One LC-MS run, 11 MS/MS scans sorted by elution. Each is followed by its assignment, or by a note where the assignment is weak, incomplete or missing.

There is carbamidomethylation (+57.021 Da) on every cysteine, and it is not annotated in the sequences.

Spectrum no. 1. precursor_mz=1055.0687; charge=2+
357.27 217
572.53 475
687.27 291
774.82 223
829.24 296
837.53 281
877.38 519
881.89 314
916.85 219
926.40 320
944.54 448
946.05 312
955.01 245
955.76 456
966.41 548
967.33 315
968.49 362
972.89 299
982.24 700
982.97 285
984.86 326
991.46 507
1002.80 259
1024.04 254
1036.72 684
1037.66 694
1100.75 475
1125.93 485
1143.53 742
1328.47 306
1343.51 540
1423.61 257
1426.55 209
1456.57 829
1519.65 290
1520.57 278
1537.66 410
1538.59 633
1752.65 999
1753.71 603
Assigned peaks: 357.27 (y3) | 687.27 (y6) | 944.54 (y8) | 1143.53 (y10) | 1343.51 (y12) | 1456.57 (y13) | 829.24 (y15 2+) | 955.01 (y17 2+) | 837.53 (b8) | 966.41 (b9) | 1537.66 (b14) | 1752.65 (b16) | 982.24 (b18 2+) | 1519.65 (b14-H2O) | 972.89 (b18-H2O 2+) | 572.53 (y10 2+ or y5) | 967.33 (b9 isotope) | 1753.71 (b16 isotope)
Rank 1: AEHDSILAEKAEKDSKPIK
Probability correct: 0.99
Precursor error: +5.4 ppm
Species: Homo sapiens

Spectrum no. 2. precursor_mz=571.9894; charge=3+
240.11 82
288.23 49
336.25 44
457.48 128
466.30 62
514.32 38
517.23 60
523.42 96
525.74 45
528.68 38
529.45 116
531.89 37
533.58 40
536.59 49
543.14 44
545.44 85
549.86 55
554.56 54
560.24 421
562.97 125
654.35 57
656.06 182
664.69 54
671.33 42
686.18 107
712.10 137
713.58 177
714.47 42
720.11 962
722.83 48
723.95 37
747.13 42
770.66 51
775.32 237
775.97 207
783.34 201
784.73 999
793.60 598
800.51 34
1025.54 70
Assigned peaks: 466.30 (y7 2+) | 722.83 (y12 2+) | 654.35 (b6) | 783.34 (b7) | 1025.54 (b9) | 656.06 (b11 2+) | 720.11 (b12 2+) | 784.73 (b13 2+) | 523.42 (b13 3+) | 671.33 (y5-H2O) | 457.48 (y7-H2O 2+) | 775.32 (b13-H2O 2+)
Rank 1: LREAIAELEREKEK
Probability correct: 0.99
Precursor error: +2.5 ppm
Species: Homo sapiens

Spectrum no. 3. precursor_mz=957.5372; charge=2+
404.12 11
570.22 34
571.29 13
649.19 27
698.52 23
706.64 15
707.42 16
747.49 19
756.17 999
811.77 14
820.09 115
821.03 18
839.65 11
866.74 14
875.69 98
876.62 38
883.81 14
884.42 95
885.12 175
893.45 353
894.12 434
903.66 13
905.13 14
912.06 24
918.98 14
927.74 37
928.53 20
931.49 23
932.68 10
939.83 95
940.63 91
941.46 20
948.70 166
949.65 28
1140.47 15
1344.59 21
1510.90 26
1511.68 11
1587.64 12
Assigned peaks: 1344.59 (y11) | 570.22 (b5) | 649.19 (b11 2+) | 698.52 (b12 2+) | 1510.90 (b13) | 756.17 (b13 2+) | 820.09 (b14 2+) | 884.42 (b15 2+) | 875.69 (b15-H2O 2+) | 948.70 (precursor-H2O 2+) | 571.29 (b5 isotope)
Rank 1: IGRNECVVVIRVDKEK
Probability correct: 0.99
Precursor error: +4.3 ppm
Species: Homo sapiens

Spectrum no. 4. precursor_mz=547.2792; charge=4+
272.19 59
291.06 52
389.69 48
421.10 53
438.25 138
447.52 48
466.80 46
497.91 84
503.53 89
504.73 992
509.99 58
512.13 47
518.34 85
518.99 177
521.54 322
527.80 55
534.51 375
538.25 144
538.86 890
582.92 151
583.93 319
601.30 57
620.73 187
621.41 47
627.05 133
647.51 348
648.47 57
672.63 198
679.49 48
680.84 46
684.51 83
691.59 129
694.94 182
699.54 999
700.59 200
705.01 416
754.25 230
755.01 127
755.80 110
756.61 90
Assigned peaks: 272.19 (y5 2+) | 583.93 (y10 2+) | 621.41 (a7) | 518.34 (b6-H2O or y9 2+)
Rank 1: GNGPLPLGGSGLMEEM(+15.99)SALLAR
Probability correct: 0.40
Close rivals: GNGPLPLGGSGLM(+15.99)EEMSALLAR (confidence 0.15)

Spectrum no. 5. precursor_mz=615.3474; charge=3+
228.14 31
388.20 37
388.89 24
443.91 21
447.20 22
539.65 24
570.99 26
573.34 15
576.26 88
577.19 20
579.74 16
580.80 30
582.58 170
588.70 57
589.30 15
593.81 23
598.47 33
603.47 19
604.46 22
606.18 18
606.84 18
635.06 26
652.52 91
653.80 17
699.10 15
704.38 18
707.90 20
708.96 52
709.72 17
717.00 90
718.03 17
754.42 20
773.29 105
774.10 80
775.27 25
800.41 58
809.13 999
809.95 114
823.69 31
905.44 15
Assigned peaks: 447.20 (y4) | 576.26 (y5) | 388.20 (y7 2+) | 652.52 (y12 2+) | 717.00 (y13 2+) | 773.29 (y14 2+) | 809.13 (y15 2+) | 582.58 (y16 3+) | 228.14 (b2) | 570.99 (b11 2+) | 635.06 (b12 2+) | 707.90 (y13-H2O 2+) | 577.19 (y5 isotope)
Rank 1: VKALESALKEAKENASR
Probability correct: 0.99
Precursor error: +2.2 ppm
Species: Homo sapiens

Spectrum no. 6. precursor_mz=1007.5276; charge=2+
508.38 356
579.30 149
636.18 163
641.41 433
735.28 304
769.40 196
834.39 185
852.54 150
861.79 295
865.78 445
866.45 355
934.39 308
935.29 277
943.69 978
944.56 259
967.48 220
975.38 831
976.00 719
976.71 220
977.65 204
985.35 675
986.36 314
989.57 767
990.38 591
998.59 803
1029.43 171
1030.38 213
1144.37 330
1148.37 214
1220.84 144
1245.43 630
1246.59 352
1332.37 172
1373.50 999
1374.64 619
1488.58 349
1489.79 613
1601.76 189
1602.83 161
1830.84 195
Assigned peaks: 579.30 (y5) | 636.18 (y6) | 735.28 (y7) | 866.45 (y8) | 1029.43 (y9) | 1144.37 (y10) | 1245.43 (y11) | 1373.50 (y12) | 1488.58 (y13) | 1601.76 (y14) | 865.78 (y15 2+) | 943.69 (y17 2+) | 641.41 (b6) | 769.40 (b7) | 985.35 (b9) | 852.54 (b8-H2O) | 967.48 (b9-H2O) | 834.39 (b15-H2O 2+) | 998.59 (precursor-H2O 2+) | 986.36 (b9 isotope) | 1246.59 (y11 isotope) | 1374.64 (y12 isotope) | 1602.83 (y14 isotope)
Rank 1: KGVKIDKTDYMVGSYGPR
Probability correct: 0.99
Precursor error: +2.6 ppm
Species: Homo sapiens

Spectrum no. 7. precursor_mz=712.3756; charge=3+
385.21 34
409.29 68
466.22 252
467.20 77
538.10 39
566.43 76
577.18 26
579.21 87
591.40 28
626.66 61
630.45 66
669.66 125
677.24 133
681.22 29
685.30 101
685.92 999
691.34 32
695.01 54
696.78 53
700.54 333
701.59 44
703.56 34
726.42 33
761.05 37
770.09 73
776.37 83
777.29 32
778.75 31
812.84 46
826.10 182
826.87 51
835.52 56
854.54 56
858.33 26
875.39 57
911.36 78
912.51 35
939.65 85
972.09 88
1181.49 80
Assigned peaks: 409.29 (y3) | 466.22 (y4) | 579.21 (y5) | 726.42 (y6) | 854.54 (y7) | 911.36 (y8) | 538.10 (y9 2+) | 630.45 (y11 2+) | 695.01 (y12 2+) | 776.37 (y13 2+) | 826.10 (y14 2+) | 875.39 (y15 2+) | 939.65 (y16 2+) | 669.66 (y17 3+) | 835.52 (b14 2+) | 685.92 (y12-H2O 2+) | 566.43 (b5-H2O) | 972.09 (b17-H2O 2+)
Rank 1: EKKVVYENAYGQFIGPHR
Probability correct: 0.99
Precursor error: +4.2 ppm
Species: Homo sapiens

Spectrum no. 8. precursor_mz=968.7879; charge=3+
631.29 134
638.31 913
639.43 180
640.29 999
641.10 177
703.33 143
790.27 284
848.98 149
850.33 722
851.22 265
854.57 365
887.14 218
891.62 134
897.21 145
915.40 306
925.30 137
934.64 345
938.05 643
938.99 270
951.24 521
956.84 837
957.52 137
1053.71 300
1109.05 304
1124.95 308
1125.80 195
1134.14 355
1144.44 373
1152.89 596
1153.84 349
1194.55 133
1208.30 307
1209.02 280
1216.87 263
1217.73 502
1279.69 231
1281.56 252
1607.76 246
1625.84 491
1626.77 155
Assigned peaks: 638.31 (y4) | 850.33 (y6) | 1279.69 (y10) | 640.29 (y10 2+) | 887.14 (y14 2+) | 915.40 (y15 2+) | 1053.71 (y17 2+) | 1152.89 (y19 2+) | 1216.87 (y20 2+) | 1281.56 (y21 2+) | 854.57 (y21 3+) | 1625.84 (b14) | 1134.14 (b20 2+) | 1607.76 (b14-H2O) | 639.43 (y4 isotope) | 851.22 (y6 isotope) | 1626.77 (b14 isotope)
Rank 1: LTEKQAQYLGMSCDGPFKPDHYRY
Probability correct: 0.90
Precursor error: +1.6 ppm
Species: Homo sapiens

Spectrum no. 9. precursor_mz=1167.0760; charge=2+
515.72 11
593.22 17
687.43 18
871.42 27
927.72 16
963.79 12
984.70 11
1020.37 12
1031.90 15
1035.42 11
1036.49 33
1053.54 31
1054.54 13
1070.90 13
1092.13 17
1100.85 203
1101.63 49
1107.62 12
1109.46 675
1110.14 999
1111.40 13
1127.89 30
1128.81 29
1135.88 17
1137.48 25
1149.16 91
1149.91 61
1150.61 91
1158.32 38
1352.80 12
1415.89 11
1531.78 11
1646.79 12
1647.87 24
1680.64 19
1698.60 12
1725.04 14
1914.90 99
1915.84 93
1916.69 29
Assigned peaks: 1053.54 (y9) | 871.42 (y16 2+) | 1109.46 (y20 2+) | 1646.79 (b15) | 1914.90 (b18) | 1036.49 (y9-NH3) | 1150.61 (y10-NH3) | 1100.85 (y20-H2O 2+) | 1158.32 (precursor-H2O 2+) | 1054.54 (y9 isotope) | 1915.84 (b18 isotope)
Rank 1: DHINLPGFSGQNPLRGPNDER
Probability correct: 0.90
Precursor error: +2.8 ppm
Species: Homo sapiens

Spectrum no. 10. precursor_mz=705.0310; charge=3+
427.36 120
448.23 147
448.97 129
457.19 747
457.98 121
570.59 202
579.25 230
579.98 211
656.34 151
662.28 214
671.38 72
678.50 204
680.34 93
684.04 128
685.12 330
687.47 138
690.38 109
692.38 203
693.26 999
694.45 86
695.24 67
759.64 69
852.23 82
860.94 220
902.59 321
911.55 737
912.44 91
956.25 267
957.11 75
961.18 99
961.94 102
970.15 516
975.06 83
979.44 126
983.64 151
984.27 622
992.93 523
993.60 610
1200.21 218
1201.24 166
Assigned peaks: 457.19 (y7 2+) | 860.94 (y14 2+) | 911.55 (y15 2+) | 992.93 (y16 2+) | 662.28 (y16 3+) | 956.25 (b8) | 1200.21 (b10) | 970.15 (b16 2+) | 759.64 (y12-NH3 2+) | 579.25 (b5 or y9 2+) | 957.11 (b8 isotope) | 1201.24 (b10 isotope)
Rank 1: KYTGEDFDEDLRTVLRR
Probability correct: 0.99
Precursor error: +5.3 ppm
Species: Homo sapiens

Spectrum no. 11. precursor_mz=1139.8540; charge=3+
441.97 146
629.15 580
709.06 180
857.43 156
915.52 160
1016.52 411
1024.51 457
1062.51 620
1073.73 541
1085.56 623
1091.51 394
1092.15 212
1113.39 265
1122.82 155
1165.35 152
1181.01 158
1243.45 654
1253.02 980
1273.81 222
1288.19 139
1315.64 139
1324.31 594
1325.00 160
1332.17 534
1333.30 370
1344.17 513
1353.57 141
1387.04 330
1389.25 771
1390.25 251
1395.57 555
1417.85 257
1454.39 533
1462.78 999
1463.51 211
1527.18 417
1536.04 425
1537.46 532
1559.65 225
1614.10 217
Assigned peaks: 629.15 (y5) | 1016.52 (y17 2+) | 1073.73 (y18 2+) | 1389.25 (y23 2+) | 1462.78 (y24 2+) | 1536.04 (y25 2+) | 1024.51 (y25 3+) | 1288.19 (b21 2+) | 1395.57 (b23 2+) | 1253.02 (y21 2+ or b20 2+)
Rank 1: FAQFFLCPLFDESCKDREVNAVDSEHEK
Probability correct: 0.90
Precursor error: -1.2 ppm
Species: Homo sapiens

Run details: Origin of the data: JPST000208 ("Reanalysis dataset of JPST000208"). Sampled organism(s): Homo sapiens. Protein cleavage by trypsin. The instrument used was LTQ Orbitrap Velos. The fragment scans are low resolution (about ±0.5 m/z).